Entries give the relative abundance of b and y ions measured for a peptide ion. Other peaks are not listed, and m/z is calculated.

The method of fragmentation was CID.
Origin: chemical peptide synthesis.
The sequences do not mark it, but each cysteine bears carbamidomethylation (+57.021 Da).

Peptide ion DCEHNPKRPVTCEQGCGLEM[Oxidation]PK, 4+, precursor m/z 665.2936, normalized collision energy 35
244.166 [57] y2
276.065 [29] b2
391.201 [57] y3
405.107 [14] b3
425.694 [100] y7^2+
445.547 [14] b11^3+
454.204 [57] y8^2+
498.891 [57] b12^3+
518.234 [29] y9^2+
519.233 [128] b8^2+
520.244 [228] y4
542.166 [157] b4
567.759 [29] b9^2+
582.755 [43] y10^2+
584.591 [328] b14^3+
603.598 [271] b15^3+
617.293 [43] b10^2+
633.328 [442] y5
635.971 [71] y16^3+
656.209 [185] b5
656.942 [542] b16^3+
675.949 [29] b17^3+
690.349 [442] y6
706.336 [100] y18^3+
713.294 [14] y12^2+
713.644 [100] b18^3+
747.832 [385] b12^2+
752.022 [128] y19^3+
753.262 [999] b6
756.658 [157] b19^3+
762.828 [57] y13^2+
795.037 [114] y20^3+
805.670 [71] b20^3+
811.355 [43] y14^2+
812.354 [214] b13^2+
838.021 [43] b21^3+
848.380 [29] y21^3+
850.380 [128] y7
876.383 [328] b14^2+
881.357 [43] b7
889.405 [29] y15^2+
904.894 [243] b15^2+
907.401 [285] y8
984.909 [86] b16^2+
1013.420 [128] b17^2+
1035.460 [29] y9
1059.000 [200] y18^2+
1069.962 [29] b18^2+

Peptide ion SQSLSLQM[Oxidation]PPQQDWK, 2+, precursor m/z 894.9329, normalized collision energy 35
303.130 [21] b3
333.192 [255] y2
416.214 [42] b4
448.219 [181] y3
503.246 [64] b5
523.242 [11] y8^2+
576.278 [213] y4
587.271 [21] y9^2+
616.330 [138] b6
643.814 [11] y10^2+
687.330 [170] y11^2+
704.336 [64] y5
743.872 [138] y12^2+
744.389 [223] b7
787.388 [372] y13^2+
801.389 [383] y6
851.417 [32] y14^2+
898.442 [191] y7
988.477 [42] b9
1045.477 [999] y8
1085.530 [11] b10
1173.536 [361] y9
1213.588 [191] b11
1286.620 [287] y10
1341.647 [191] b12
1373.652 [446] y11
1456.674 [298] b13
1486.736 [42] y12
1573.768 [53] y13
1642.753 [106] b14

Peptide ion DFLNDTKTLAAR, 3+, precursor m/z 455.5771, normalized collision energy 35
175.119 [20] y1
246.156 [20] y2
263.103 [140] b2
317.193 [120] y3
376.187 [30] b3
380.737 [60] y7^2+
417.703 [30] b7^2+
430.277 [20] y4
438.251 [30] y8^2+
468.227 [10] b8^2+
495.272 [200] y9^2+
524.769 [50] b9^2+
531.325 [30] y5
551.814 [999] y10^2+
560.288 [20] b10^2+
605.257 [20] b5

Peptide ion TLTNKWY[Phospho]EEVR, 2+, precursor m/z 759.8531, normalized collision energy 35
215.139 [10] b2
274.187 [240] y2
316.187 [30] b3
403.230 [90] y3
430.230 [30] b4
532.273 [90] y4
545.242 [100] y7^2+
558.325 [50] b5
602.263 [200] y8^2+
623.263 [10] b9^2+
652.787 [849] y9^2+
672.797 [10] b10^2+
709.329 [90] y10^2+
744.404 [120] b6
775.302 [390] y5
961.382 [999] y6
987.434 [50] b7
1089.476 [190] y7
1116.476 [80] b8
1203.519 [90] y8
1245.519 [250] b9
1304.567 [110] y9
1344.587 [80] b10

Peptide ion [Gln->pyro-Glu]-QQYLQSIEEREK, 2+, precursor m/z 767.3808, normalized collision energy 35
240.098 [70] b2
403.161 [809] b3
432.257 [160] y3
509.762 [40] y8^2+
516.245 [280] b4
561.299 [320] y4
566.304 [100] y9^2+
644.304 [70] b5
647.836 [180] y10^2+
690.342 [519] y5
731.336 [110] b6
803.426 [250] y6
890.458 [999] y7
973.463 [10] b8
1018.516 [450] y8
1131.600 [100] y9
1258.606 [60] b10
1294.664 [20] y10
1387.649 [120] b11

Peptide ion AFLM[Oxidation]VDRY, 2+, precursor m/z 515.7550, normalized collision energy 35
182.081 [120] y1
219.113 [230] b2
332.197 [150] b3
338.182 [100] y2
350.160 [20] y5^2+
406.702 [999] y6^2+
425.218 [230] b7^2+
453.209 [290] y3
479.232 [180] b4
480.236 [200] y7^2+
552.278 [390] y4
578.301 [130] b5
693.328 [50] b6
699.313 [440] y5
812.397 [420] y6
849.429 [240] b7

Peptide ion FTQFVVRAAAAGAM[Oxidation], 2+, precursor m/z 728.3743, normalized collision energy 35
237.090 [80] y2
249.123 [10] b2
294.112 [340] y3
365.149 [390] y4
367.684 [20] y8^2+
377.182 [40] b3
417.219 [10] y9^2+
436.186 [549] y5
466.753 [30] y10^2+
507.223 [70] y6
510.785 [50] b9^2+
524.250 [40] b4
540.287 [60] y11^2+
546.303 [30] b10^2+
578.260 [130] y7
604.316 [90] y12^2+
610.333 [200] b12^2+
623.319 [110] b5
645.851 [270] b13^2+
654.840 [70] y13^2+
734.361 [70] y8
833.430 [190] y9
878.488 [140] b7
932.498 [60] y10
949.525 [90] b8
1020.562 [809] b9
1079.567 [60] y11
1091.600 [729] b10
1162.637 [999] b11
1219.658 [160] b12
1290.695 [190] b13

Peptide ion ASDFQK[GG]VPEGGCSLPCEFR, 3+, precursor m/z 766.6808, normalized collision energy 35
322.187 [10] y2
354.660 [40] y5^2+
421.172 [10] b4
534.734 [10] y8^2+
549.230 [40] b5
591.755 [10] y10^2+
611.261 [10] y4
695.806 [30] b12^2+
704.803 [999] y12^2+
708.313 [310] y5
739.322 [30] b13^2+
754.337 [70] y13^2+
791.368 [70] b6
795.865 [80] b14^2+
821.397 [30] y6
875.406 [140] y14^2+
890.437 [340] b7
908.429 [40] y7
939.435 [60] y15^2+
1012.969 [30] y16^2+
1068.460 [10] y8
1070.483 [20] y17^2+
1116.532 [10] b9
1182.503 [10] y10

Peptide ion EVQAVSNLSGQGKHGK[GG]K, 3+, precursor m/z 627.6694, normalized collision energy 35
357.177 [10] b3
428.214 [20] b4
477.267 [20] y8^2+
520.783 [50] y9^2+
527.282 [20] b5
577.325 [30] y10^2+
583.331 [20] y4
634.347 [50] y11^2+
677.863 [999] y12^2+
718.368 [20] b14^2+
727.397 [220] y13^2+
728.357 [130] b7
762.916 [410] y14^2+
826.945 [240] y15^2+

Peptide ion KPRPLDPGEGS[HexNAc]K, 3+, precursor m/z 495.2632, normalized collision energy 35
354.214 [999] b6^2+
389.185 [100] y6^2+
623.288 [20] y4
678.344 [260] y11^2+
707.420 [549] b6
777.362 [370] y6
990.537 [10] b9

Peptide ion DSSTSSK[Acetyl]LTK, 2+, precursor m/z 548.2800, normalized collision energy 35
203.066 [140] b2
248.160 [310] y2
290.098 [30] b3
309.695 [20] y5^2+
353.211 [20] y6^2+
361.245 [230] y3
391.146 [120] b4
403.735 [40] y7^2+
424.703 [60] b8^2+
447.251 [480] y8^2+
475.227 [40] b9^2+
478.178 [130] b5
490.767 [120] y9^2+
531.350 [330] y4
565.210 [40] b6
618.382 [629] y5
705.414 [999] y6
735.316 [120] b7
806.462 [490] y7
848.400 [340] b8
893.494 [440] y8
949.447 [300] b9